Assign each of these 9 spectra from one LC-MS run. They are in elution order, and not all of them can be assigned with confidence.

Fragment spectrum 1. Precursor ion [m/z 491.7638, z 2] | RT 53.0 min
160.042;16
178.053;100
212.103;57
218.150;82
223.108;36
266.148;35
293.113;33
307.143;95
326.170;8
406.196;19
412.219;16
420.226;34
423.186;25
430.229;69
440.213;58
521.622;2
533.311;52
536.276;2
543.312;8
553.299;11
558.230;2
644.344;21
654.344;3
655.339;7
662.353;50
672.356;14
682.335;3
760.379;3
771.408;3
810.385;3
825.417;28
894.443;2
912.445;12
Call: QDPVLPADK
Certainty: unlikely, 20%
Other contenders: QDPVIPADK (unlikely, 20%)
Mass alone cannot separate the I and L versions.
Fragment ions (best match): 412.219 is y4-H2O, 423.186 is b4-NH3, 430.229 is y4, 440.213 is b4, 536.276 is b5-NH3, 543.312 is y5, 553.299 is b5
Apparently also in the isolation window: ASYELLC[+57.0215]K (2+), giving 307.143 is y2, 420.226 is y3, 533.311 is y4, 662.353 is y5, 825.417 is y6, 912.445 is y7

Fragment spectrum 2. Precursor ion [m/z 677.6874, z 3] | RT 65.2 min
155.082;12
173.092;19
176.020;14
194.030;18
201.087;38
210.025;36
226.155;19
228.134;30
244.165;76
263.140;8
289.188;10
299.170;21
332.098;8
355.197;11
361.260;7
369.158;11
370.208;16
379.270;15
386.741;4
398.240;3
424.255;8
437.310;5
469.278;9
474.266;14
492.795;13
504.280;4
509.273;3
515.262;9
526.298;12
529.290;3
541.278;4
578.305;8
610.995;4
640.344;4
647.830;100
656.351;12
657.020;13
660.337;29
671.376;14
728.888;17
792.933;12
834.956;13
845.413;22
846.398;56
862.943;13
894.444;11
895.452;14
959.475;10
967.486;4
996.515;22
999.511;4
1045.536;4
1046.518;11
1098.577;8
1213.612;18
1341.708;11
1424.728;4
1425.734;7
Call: AEVM[+15.9949]KDVEELRTQLEPK
Certainty: probable, 90%
Fragment ions: 173.092 is a2, 201.087 is b2, 226.155 is y2-H2O, 244.165 is y2, 355.197 is y3-H2O, 492.795 is y8++, 610.995 is y15+++, 656.351 is precursor-CH4SO+++, 671.376 is y11++, 728.888 is y12++, 792.933 is y13++, 894.444 is b15++

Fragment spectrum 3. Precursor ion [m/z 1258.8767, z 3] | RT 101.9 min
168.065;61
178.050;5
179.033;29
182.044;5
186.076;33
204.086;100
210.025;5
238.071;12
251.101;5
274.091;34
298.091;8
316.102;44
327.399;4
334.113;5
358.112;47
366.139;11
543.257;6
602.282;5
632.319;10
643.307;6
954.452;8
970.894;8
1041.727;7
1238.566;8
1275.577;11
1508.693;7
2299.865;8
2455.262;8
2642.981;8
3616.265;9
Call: unidentified

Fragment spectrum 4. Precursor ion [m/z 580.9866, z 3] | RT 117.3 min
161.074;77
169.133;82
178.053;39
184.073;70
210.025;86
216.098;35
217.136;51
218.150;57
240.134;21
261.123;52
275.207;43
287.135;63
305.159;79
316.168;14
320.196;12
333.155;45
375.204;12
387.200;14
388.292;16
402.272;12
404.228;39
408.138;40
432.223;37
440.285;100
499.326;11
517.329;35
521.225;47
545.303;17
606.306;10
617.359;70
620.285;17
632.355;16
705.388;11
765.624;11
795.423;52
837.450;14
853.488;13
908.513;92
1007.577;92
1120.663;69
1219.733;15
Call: no reliable match

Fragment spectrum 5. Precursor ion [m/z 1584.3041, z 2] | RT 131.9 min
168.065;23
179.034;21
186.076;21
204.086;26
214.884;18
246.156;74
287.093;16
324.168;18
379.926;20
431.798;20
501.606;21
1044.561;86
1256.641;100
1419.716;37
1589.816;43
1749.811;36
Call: KIGLSELFDSTNLC[+57.0215]GLYPDNELLLTDAR
Certainty: possible, 60%
Fragment ions: 246.156 is y2, 1044.561 is y9, 1256.641 is y11, 1419.716 is y12, 1589.816 is y14

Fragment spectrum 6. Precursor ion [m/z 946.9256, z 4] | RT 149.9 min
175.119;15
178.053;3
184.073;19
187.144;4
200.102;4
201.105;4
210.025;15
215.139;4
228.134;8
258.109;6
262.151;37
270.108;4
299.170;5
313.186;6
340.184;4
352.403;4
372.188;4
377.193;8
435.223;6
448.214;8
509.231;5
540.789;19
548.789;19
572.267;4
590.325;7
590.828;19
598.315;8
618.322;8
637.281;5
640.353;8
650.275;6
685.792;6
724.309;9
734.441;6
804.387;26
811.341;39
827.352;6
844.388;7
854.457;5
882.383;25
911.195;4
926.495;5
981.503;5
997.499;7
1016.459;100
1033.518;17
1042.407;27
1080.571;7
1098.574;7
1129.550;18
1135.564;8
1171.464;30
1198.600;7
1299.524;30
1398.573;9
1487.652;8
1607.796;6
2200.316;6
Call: ADGHMGNEFSTGLAVQALLAMGSQVQEC[+57.0215]ASSMEAMR
Certainty: probable, 90%
Fragment ions: 175.119 is y1, 299.170 is int AVQ, 313.186 is int QAL, 372.188 is int GSQV, 377.193 is y3, 637.281 is y5, 650.275 is b13-H2O++, 685.792 is b14-H2O++, 724.309 is y6, 811.341 is y7, 882.383 is y8, 1042.407 is y9, 1171.464 is y10, 1299.524 is y11, 1398.573 is y12, 1487.652 is b15

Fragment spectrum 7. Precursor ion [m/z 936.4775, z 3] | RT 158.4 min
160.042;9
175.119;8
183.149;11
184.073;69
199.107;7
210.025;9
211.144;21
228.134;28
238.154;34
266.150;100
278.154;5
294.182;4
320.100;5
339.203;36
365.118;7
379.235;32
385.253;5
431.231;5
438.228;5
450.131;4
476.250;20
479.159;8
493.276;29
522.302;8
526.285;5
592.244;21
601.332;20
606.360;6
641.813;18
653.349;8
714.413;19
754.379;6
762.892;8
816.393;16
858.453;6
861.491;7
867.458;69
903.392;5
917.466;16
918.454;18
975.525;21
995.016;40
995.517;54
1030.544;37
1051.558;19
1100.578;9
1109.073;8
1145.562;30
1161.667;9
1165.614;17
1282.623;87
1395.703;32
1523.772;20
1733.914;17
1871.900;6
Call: unknown

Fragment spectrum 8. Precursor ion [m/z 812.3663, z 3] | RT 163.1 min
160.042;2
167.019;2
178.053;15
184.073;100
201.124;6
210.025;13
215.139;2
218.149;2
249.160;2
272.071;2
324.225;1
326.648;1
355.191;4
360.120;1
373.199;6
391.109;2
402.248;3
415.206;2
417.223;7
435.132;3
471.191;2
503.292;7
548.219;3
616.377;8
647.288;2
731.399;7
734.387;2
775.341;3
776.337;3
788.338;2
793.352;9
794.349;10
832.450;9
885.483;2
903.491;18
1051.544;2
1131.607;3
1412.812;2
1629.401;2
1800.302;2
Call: no peptide assigned

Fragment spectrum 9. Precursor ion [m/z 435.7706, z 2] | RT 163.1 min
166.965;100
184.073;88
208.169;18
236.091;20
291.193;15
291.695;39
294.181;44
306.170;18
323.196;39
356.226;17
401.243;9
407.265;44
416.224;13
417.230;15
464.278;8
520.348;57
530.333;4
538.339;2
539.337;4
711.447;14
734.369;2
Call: GRHLFLK
Certainty: unlikely, 35%
Fragment ions: 306.170 is b5++, 323.196 is a3, 407.265 is y3, 464.278 is b4, 520.348 is y4

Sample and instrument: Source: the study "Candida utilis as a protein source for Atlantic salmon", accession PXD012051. Origin (species): Salmo salar. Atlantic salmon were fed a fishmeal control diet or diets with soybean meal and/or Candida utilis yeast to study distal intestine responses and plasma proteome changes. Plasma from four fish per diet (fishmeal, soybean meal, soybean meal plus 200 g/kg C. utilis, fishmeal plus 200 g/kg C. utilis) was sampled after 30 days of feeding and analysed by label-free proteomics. Digest: trypsin. Acquired on Q Exactive.